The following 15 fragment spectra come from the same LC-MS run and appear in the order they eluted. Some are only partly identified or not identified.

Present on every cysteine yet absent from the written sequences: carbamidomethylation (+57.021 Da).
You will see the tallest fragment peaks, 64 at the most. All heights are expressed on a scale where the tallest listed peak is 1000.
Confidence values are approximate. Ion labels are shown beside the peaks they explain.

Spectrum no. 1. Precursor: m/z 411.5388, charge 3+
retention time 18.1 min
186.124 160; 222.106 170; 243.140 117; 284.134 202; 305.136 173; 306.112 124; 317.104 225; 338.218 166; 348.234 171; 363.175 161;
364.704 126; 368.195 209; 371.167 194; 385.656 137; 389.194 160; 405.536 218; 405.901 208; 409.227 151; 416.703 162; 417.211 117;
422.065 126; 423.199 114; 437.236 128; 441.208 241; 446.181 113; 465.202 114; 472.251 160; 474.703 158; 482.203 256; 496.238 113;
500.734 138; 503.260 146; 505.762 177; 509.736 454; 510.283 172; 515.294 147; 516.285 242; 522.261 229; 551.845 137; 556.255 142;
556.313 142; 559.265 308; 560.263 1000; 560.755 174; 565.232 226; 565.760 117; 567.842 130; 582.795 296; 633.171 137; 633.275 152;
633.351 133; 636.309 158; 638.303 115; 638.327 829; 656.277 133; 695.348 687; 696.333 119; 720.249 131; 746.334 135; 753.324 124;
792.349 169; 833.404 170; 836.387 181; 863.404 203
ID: none found

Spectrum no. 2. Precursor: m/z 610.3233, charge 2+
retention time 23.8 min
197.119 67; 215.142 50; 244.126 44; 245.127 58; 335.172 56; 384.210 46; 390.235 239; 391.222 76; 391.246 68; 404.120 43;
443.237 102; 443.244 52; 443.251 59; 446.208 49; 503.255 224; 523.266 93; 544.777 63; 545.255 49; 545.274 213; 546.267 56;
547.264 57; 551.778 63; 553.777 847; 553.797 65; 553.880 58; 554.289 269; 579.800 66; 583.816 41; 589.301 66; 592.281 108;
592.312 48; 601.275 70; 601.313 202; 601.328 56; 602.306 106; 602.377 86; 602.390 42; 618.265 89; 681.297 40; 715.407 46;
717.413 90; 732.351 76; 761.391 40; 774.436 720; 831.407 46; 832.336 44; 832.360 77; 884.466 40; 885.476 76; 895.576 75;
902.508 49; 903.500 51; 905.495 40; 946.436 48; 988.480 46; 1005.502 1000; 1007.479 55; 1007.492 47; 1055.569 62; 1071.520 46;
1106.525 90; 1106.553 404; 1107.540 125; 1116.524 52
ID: unassigned

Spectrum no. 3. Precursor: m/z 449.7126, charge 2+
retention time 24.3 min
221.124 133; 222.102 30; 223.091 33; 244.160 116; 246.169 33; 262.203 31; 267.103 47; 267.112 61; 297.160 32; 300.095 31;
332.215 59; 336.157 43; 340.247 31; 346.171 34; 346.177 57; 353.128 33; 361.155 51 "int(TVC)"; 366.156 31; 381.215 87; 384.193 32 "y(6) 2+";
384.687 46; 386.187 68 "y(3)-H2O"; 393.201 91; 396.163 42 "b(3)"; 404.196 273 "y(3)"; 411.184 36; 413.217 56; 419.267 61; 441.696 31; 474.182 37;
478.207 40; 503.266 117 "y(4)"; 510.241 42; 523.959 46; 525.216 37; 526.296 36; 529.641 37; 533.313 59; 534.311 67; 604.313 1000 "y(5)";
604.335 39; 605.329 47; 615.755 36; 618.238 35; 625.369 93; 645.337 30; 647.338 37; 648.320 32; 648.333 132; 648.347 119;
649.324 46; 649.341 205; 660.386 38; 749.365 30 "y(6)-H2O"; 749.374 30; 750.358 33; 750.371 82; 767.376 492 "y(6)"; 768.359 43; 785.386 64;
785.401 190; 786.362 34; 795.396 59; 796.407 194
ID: MYTVCPK
Assignment confidence: 60%

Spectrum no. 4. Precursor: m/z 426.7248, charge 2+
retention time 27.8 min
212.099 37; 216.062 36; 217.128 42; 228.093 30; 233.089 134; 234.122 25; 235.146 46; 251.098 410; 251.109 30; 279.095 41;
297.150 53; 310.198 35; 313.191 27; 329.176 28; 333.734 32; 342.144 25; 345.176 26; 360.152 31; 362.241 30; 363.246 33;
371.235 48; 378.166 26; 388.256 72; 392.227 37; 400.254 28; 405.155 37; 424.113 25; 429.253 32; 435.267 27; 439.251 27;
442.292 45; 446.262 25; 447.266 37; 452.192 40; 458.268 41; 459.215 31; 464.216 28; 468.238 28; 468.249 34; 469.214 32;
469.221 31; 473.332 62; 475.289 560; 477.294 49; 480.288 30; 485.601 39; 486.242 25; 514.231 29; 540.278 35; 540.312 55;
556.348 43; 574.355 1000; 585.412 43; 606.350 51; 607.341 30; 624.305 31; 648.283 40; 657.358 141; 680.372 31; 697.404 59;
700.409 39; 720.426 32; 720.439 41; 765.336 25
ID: not identified

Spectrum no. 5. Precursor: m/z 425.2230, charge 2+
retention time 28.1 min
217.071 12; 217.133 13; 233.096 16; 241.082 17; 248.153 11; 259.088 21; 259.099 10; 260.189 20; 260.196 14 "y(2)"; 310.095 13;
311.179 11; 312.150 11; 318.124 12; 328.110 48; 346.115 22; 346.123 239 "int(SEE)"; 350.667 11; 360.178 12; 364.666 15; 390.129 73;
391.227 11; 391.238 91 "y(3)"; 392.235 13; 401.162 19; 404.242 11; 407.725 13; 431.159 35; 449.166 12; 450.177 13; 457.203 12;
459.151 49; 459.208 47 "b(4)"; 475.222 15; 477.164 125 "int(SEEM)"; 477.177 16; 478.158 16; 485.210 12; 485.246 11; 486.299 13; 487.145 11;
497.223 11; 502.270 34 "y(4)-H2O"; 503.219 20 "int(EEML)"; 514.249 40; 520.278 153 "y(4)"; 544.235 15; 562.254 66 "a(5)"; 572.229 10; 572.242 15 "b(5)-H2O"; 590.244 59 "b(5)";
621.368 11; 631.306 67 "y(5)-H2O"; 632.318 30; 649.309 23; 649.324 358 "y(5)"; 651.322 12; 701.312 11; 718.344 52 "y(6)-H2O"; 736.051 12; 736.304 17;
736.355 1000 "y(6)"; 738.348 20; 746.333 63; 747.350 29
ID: LSEEMLK
Assignment confidence: 90%

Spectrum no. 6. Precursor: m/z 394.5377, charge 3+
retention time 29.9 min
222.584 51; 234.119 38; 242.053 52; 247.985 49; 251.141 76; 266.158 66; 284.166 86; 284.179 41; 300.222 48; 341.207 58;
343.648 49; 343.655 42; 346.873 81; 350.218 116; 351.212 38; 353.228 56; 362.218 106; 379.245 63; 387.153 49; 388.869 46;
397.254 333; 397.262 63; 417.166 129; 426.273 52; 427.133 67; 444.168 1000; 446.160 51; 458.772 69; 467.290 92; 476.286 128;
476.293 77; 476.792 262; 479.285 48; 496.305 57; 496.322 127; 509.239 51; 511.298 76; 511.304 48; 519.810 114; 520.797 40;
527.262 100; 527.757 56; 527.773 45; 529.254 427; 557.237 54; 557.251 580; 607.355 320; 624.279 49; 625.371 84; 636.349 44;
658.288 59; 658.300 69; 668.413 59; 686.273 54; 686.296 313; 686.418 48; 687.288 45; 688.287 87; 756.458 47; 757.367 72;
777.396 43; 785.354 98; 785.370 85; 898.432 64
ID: not identified

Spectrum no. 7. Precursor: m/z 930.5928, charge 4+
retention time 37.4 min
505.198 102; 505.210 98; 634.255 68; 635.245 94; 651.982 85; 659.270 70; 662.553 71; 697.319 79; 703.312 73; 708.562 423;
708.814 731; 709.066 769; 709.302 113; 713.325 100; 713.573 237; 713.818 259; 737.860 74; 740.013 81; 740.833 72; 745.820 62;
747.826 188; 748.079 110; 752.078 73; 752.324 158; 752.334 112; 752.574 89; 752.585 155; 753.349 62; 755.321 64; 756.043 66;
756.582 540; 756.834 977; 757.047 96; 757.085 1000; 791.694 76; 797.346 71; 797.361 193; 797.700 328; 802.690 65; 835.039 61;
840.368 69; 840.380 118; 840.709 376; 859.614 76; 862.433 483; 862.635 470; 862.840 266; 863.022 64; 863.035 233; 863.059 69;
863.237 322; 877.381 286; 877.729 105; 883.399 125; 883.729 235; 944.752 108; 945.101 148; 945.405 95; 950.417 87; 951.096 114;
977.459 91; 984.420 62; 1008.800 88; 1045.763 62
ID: unidentified

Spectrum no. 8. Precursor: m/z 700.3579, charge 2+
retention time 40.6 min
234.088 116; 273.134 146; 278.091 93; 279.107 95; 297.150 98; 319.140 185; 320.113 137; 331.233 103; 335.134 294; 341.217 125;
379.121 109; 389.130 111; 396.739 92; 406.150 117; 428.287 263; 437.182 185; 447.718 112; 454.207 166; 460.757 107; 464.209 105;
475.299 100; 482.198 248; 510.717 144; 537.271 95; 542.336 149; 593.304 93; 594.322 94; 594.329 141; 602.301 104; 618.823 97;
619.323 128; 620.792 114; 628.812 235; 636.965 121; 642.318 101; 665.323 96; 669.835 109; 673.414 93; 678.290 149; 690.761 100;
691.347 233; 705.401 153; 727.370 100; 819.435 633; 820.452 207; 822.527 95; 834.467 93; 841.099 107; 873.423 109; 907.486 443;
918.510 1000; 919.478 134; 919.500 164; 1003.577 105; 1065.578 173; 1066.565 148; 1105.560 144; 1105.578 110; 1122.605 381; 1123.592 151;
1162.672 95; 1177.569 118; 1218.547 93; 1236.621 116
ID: unidentified

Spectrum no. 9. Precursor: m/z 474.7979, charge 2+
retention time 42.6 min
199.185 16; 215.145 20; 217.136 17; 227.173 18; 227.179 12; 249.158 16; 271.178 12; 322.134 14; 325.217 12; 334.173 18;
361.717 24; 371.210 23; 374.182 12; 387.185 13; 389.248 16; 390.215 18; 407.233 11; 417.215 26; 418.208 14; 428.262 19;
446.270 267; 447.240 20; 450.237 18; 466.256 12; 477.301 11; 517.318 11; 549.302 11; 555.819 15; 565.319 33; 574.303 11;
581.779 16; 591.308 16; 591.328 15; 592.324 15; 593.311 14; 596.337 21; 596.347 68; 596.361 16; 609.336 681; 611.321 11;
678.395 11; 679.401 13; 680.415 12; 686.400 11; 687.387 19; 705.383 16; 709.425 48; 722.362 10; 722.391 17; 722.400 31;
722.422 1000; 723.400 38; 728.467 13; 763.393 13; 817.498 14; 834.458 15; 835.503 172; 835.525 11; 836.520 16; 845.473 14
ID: no reliable match

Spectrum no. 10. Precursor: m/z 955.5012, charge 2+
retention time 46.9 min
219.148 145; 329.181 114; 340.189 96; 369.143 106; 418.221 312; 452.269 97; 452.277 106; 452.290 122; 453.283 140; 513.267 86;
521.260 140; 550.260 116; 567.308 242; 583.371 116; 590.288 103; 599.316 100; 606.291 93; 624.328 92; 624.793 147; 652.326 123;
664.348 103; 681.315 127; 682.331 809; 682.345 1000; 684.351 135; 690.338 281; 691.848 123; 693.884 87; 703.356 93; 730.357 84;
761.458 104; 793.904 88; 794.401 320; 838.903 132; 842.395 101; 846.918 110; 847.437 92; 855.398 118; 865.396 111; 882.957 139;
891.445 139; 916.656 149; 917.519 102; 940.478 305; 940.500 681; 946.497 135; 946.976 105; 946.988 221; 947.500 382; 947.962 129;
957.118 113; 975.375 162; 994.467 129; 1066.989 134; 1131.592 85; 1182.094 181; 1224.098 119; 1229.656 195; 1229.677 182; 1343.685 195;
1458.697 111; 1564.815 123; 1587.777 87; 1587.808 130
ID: not identified

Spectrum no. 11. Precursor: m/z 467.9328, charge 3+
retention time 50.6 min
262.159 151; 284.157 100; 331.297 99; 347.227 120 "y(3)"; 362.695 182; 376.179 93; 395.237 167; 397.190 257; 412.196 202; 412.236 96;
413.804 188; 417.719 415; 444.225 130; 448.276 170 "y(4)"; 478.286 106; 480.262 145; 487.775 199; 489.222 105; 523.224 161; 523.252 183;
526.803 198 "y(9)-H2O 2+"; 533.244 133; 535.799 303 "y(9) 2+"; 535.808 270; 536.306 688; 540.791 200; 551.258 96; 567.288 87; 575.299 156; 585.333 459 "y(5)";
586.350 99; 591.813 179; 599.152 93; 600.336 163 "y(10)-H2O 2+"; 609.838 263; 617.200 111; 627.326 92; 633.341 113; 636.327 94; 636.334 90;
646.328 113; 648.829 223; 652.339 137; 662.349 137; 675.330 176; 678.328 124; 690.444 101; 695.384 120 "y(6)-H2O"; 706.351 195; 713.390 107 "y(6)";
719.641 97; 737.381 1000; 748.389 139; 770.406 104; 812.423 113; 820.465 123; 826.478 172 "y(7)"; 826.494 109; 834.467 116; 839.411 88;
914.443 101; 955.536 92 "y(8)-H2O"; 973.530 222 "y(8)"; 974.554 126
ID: AIFPFLQHTSIK
Assignment confidence: 98%

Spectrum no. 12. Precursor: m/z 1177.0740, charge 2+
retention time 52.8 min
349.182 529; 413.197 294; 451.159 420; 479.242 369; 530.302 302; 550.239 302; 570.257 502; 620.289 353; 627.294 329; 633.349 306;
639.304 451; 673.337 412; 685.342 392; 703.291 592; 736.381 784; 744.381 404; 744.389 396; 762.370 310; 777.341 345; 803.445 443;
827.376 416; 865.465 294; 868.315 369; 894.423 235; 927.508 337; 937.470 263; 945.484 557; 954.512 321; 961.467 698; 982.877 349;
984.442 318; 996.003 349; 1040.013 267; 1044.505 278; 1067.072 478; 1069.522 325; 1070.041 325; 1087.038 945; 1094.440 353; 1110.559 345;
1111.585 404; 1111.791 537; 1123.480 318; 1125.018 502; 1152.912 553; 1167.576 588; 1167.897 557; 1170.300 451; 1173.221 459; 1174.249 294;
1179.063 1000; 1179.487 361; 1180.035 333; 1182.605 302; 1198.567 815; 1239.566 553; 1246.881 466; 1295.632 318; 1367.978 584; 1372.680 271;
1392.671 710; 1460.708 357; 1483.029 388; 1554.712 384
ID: unidentified

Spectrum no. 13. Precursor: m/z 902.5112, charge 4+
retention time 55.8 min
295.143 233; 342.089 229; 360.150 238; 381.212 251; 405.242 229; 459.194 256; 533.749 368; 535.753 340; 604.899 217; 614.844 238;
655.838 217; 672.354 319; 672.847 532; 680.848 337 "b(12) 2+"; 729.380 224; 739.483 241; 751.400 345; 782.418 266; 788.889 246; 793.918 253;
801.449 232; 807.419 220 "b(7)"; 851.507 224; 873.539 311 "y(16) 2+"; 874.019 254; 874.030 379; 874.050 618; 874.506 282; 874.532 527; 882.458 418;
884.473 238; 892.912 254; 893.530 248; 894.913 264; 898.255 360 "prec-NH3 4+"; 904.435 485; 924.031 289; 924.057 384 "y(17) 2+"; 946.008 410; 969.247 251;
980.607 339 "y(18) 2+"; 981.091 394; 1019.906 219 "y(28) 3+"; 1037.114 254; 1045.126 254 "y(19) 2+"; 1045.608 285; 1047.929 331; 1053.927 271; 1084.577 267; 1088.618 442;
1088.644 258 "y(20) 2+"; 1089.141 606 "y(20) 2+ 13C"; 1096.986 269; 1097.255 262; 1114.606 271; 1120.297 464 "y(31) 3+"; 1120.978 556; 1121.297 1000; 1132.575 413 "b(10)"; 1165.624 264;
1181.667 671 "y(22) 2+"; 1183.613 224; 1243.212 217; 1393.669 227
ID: TFTVTEKPEVIDASELTPAVTTYKLVINGKTLK
Assignment confidence: 90%

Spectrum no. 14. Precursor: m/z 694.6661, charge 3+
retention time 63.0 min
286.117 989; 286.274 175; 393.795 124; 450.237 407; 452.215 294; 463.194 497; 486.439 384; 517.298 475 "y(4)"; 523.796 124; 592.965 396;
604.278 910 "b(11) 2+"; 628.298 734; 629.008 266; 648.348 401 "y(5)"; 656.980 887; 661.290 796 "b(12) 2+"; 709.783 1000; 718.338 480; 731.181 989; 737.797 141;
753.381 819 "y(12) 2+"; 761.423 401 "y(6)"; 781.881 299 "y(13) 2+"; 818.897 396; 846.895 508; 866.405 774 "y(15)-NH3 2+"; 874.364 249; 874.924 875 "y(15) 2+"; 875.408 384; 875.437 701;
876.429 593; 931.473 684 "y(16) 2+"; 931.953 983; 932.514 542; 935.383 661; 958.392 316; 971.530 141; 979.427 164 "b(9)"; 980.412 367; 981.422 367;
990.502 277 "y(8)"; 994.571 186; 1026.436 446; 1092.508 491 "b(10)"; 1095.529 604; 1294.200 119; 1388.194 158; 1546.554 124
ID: GYLGEGRDMIDNIMEQLK
Assignment confidence: 99%

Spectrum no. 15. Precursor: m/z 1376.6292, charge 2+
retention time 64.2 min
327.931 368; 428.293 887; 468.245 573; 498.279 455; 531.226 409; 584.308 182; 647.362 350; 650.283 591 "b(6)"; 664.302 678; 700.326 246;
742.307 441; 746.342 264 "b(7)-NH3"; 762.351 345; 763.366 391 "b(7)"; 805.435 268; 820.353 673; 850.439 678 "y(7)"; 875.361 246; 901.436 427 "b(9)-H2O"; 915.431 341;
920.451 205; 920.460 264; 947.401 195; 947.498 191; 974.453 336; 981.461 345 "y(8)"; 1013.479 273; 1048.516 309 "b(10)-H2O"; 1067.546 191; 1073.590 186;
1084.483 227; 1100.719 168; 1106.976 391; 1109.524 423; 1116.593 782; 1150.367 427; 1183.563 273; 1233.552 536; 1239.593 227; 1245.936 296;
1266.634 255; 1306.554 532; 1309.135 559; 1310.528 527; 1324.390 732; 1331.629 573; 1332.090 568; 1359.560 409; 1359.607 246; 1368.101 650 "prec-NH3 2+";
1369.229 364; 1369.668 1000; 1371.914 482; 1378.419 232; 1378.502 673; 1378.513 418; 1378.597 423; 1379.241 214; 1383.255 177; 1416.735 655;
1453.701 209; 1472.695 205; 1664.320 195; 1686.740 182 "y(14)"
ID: VDTGYNIGVFLTDDCTMEEIGFQK
Assignment confidence: 60%

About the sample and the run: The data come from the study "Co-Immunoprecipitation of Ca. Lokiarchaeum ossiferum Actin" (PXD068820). Sample species: Candidatus Lokiarchaeum ossiferum. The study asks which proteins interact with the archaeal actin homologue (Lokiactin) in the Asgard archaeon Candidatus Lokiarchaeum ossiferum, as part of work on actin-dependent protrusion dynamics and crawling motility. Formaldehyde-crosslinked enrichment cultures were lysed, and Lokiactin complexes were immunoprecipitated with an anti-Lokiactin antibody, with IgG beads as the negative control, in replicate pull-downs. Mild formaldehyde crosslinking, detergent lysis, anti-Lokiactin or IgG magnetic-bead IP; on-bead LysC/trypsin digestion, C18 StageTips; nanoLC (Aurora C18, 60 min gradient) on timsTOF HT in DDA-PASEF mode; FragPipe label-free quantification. Sample details: material: formaldehyde-crosslinked cell lysate; treatment: IgG beads (control); extract: immunoprecipitation, on-bead digest. Enzymatic digestion was performed using trypsin. MS used: timsTOF HT.